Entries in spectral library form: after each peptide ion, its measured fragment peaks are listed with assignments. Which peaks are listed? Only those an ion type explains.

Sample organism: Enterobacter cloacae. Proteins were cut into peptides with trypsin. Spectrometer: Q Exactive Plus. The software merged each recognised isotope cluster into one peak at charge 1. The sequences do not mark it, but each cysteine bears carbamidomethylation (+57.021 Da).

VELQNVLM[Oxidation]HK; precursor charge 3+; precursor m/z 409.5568
[86.097,100](imm. L/I)  [101.071,27](imm. Q)  [102.056,24](imm. E)  [110.072,31](imm. H)  [129.103,40](y1-18)  [130.087,20](y1-17)  [147.113,34](y1)  [201.123,46](a2)  [229.118,26](b2)  [242.150,16](int LQ)
[284.172,23](y2)  [431.208,18](y3)  [480.295,13](y4-64)  [544.292,35](y4)  [643.365,11](y5)  [693.406,19](y6-64)  [757.404,30](y6)  [868.438,33](y7-17)  [998.547,12](y8)
How sure: 99%

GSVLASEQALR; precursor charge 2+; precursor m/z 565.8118
[84.045,5](imm. E-18)  [86.097,42](imm. L/I)  [101.072,5](imm. Q)  [157.134,6](int LA-28)  [175.119,23](y1)  [185.129,6](int LA)  [185.165,8](int VL-28)  [213.160,5](int VL)  [226.119,44](b3-18)  [244.130,22](b3)
[288.203,4](y2)  [357.215,4](b4)  [359.240,7](y3)  [487.299,11](y4)  [616.341,10](y5)  [703.375,66](y6)  [774.411,100](y7)  [887.496,45](y8)
How sure: 99%

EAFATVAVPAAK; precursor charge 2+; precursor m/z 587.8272
[84.045,3](imm. E-18)  [102.056,5](a1)  [120.081,70](imm. F)  [129.103,4](y1-18)  [147.113,4](y1)  [169.098,3](int PA)  [173.093,19](a2)  [183.077,9](b2-18)  [191.118,9](int AF-28)  [200.140,9](y2-18)
[201.087,29](b2)  [201.124,4](y2-17)  [218.151,8](y2)  [219.113,8](int AF)  [240.135,8](int PAA)  [272.162,7](y3-17)  [320.161,5](a3)  [330.146,15](b3-18)  [343.198,6](int ATVA)  [348.156,13](b3)
[386.241,100](y4)  [401.179,3](b4-18)  [485.309,14](y5)  [502.231,7](b5-18)  [556.348,39](y6)  [655.415,25](y7)  [756.463,33](y8)  [809.490,8](y9-18)  [827.500,19](y9)  [956.558,5](y10-18)
[974.572,4](y10)
How sure: 99%

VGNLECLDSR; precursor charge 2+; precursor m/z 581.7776
[86.097,91](imm. L/I)  [87.056,24](imm. N)  [129.103,15](a2)  [157.098,18](b2)  [172.072,11](int GN)  [175.119,58](y1)  [262.152,72](y2)  [271.141,57](b3)  [377.177,12](y3)  [490.265,12](y4)
[650.294,65](y5)  [761.324,13](y6-18)  [779.337,100](y6)  [892.421,39](y7)  [1006.466,15](y8)  [1046.458,16](y9-17)  [1063.484,50](y9)
How sure: 99%

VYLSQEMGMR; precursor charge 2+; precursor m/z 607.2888
[136.076,67](imm. Y)  [175.119,25](y1)  [201.124,11](int LS)  [235.145,61](a2)  [263.140,51](b2)  [494.219,12](y4)  [623.263,14](y5)  [751.322,14](y6)  [838.357,100](y7)  [951.440,99](y8)
[1114.503,15](y9)
How sure: 99%

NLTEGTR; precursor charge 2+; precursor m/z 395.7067
[74.061,16](imm. T)  [84.045,5](imm. E-18)  [86.097,48](imm. L/I)  [87.056,9](a1)  [158.093,8](y1-17)  [175.119,34](y1)  [200.140,89](a2)  [228.135,10](b2)  [333.188,29](y3)  [444.216,6](y4-18)
[462.231,27](y4)  [563.280,100](y5)
How sure: 98%